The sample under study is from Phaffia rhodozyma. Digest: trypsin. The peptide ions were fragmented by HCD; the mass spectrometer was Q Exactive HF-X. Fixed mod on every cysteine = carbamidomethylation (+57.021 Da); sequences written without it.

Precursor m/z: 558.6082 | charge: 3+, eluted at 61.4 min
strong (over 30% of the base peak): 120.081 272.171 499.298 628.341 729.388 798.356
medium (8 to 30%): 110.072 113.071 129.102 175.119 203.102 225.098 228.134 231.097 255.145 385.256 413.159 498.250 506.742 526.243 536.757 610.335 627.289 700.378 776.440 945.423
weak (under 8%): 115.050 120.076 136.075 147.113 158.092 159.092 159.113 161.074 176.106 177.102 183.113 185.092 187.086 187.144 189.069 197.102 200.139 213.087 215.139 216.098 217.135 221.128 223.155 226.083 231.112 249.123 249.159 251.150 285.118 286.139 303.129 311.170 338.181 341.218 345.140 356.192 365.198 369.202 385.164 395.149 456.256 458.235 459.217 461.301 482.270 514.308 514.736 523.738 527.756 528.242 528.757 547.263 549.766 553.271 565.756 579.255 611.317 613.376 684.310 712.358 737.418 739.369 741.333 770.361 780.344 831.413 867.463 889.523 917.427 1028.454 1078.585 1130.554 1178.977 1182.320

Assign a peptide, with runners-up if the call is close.
1) GMSHITGGGFTENIPR: almost certain

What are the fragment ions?
120.081 F immonium
499.298 y4+
272.171 y2+
729.388 y6+
628.341 y5+
798.356 b9+
175.119 y1+
255.145 y2-NH3+
526.243 b5+
203.102 internal-TE-CO
385.256 y3+
228.134 internal-NI
945.423 b10+
413.159 b4+
110.072 H immonium
231.097 internal-TE
498.250 a5+
225.098 internal-SH
627.289 b6+
610.335 y5-H2O+
385.164 a4+
216.098 internal-TGG
231.112 internal-FT-H2O
221.128 internal-FT-CO
917.427 a10+
161.074 a2+
200.139 internal-NI-CO
482.270 y4-NH3+
611.317 y5-NH3+
770.361 a9+
741.333 b8+
187.144 internal-IT-CO
338.181 internal-SHI
249.123 internal-FT
1028.454 b11-H2O+
458.235 y8-H2O++
158.092 y1-NH3+
712.358 y6-NH3+
223.155 internal-HI-CO
251.150 internal-HI
684.310 b7+
345.140 internal-TEN
365.198 y6++
215.139 internal-IT
356.192 y6-H2O++
197.102 internal-SH-CO
395.149 b4-H2O+
579.255 b12-H2O++
213.087 internal-TE-H2O
115.050 internal-GG
523.738 b11++
189.069 b2+
514.736 b11-H2O++
1130.554 y11-H2O+
780.344 b9-H2O+

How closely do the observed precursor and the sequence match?
With a calculated m/z of 558.6070, the error comes to +2.2 ppm.